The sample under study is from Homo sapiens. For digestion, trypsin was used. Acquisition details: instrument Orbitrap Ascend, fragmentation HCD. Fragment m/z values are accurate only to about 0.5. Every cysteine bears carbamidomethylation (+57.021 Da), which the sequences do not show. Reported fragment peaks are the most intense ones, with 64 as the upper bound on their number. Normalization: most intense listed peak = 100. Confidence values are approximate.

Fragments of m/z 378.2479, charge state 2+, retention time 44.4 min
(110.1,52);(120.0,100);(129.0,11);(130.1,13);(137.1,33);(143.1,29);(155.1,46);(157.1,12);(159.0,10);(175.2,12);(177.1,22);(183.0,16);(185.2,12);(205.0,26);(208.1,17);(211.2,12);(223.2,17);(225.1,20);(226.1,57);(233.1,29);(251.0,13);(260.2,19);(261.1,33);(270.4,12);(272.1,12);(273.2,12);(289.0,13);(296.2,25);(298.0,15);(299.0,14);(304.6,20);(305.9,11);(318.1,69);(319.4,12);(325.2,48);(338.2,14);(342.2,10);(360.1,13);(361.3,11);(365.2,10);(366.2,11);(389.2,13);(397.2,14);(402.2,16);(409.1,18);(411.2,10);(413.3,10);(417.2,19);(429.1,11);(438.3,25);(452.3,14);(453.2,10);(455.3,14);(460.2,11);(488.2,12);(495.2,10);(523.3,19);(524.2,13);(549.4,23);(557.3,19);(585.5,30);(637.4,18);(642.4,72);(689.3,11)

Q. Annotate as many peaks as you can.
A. 155.1 is y(1) +K(+8.01), 226.1 is y(2) +A, 325.2 is y(3) +V, 438.3 is y(4) +L, 585.5 is y(5) +F, 642.4 is y(6) +G, 318.1 is b(3) +LGF, 137.1 is y(1)-H2O, 208.1 is y(2)-H2O, 413.3 is b(4)-H2O, 143.1 is a(2), 120.0 is F immonium

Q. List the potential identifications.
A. LGFLVAK(+8.01) (99%)

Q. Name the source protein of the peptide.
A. Alpha-aminoadipic semialdehyde synthase, mitochondrial (AASS, Q9UDR5), residues 540 to 546 (not unique: other genes encoding it, 1).

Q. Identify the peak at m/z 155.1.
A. Ion: y(1). m/z: 155.1. Corresponds to the last residue (K), charge 1+.

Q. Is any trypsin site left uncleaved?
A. Zero missed sites.

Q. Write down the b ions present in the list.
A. b3.